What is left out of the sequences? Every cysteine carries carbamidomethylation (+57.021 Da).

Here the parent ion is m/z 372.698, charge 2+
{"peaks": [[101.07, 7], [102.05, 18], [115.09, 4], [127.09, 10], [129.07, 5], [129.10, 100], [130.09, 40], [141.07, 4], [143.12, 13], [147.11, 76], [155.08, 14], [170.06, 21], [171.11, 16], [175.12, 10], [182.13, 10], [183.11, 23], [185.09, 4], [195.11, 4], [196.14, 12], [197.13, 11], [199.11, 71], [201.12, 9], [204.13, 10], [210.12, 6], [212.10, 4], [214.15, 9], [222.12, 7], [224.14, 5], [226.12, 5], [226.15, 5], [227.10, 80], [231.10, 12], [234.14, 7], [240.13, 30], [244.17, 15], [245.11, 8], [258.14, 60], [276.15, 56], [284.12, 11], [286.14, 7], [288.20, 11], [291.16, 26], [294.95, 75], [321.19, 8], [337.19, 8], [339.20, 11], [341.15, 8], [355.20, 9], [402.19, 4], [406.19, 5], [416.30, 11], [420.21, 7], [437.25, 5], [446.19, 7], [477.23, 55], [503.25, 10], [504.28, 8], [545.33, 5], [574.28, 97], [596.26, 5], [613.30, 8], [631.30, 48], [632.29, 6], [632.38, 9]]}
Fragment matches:
102.05	E immonium
129.10	y(1)-18
130.09	y(1)-17
143.12	a(2)
147.11	y(1)
171.11	b(2)
212.10	int(GPG)
234.14	y(2)
284.12	int(PGE)
291.16	y(3)
341.15	int(GPGE)
402.19	y(4)-18
420.21	y(4)
477.23	y(5)
574.28	y(6)
613.30	y(7)-18
631.30	y(7)
Best hit: LGPGEGSK - almost certain
Elemental formula: C31H53N9O12; Calculated monoisotopic mass: 743.3814 Da; Backbone bonds with an ion: 7 of 7; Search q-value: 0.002; Observed mass: 743.381 Da; Order not shown by the fragments: none

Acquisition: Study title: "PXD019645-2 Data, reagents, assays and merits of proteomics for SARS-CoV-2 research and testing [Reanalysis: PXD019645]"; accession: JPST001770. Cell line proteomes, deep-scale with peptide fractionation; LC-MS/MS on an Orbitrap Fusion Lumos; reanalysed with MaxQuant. Proteins were cut into peptides with trypsin. Spectra were acquired on Orbitrap Fusion Lumos.